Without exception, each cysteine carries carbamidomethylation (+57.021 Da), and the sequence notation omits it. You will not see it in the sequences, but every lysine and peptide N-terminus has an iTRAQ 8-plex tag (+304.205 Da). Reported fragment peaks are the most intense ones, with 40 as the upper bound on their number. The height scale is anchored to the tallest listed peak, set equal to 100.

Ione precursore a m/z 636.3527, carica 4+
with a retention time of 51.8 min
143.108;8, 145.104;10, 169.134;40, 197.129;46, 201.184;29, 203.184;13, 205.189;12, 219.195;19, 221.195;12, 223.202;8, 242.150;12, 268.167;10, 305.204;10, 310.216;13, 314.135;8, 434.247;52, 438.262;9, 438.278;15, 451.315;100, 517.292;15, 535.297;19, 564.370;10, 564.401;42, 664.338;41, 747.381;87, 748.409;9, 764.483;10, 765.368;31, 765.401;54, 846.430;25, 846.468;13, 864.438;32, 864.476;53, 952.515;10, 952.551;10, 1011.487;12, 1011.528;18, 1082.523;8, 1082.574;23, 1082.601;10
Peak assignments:
451.315 y1 +K
564.401 y2 +L
764.483 y4 +EA
952.551 y6 +GM
434.247 b1 +E
535.297 b2 +T
664.338 b3 +E
765.401 b4 +T
864.476 b5 +V
1011.528 b6 +F
1082.574 b7 +A
517.292 b2-18
747.381 b4-18
846.468 b5-18
169.134 PV-28 internal
197.129 PV internal
242.150 IQ internal
268.167 APV internal
Rank 1: ETETVFAPVIQAGMEALK (99%)
Modified residues: only the fixed ones
Error: -6.2 ppm
Share of listed intensity explained: 67%
Bond coverage: 11 of 17
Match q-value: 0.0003
From protein: SEC24 homolog C, COPII coat complex component (SEC24C, A0ABI7ZV11)
Location: 639-656
Taxon: Felis catus
Neutral mass: 2541.382 Da

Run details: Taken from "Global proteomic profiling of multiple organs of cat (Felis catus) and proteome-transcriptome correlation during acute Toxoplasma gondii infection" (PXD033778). Sample source (organism): Felis catus. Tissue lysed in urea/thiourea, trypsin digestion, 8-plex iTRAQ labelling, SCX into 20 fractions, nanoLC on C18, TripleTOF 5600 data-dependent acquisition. Digest: trypsin. What were the spectra measured on? TripleTOF 5600.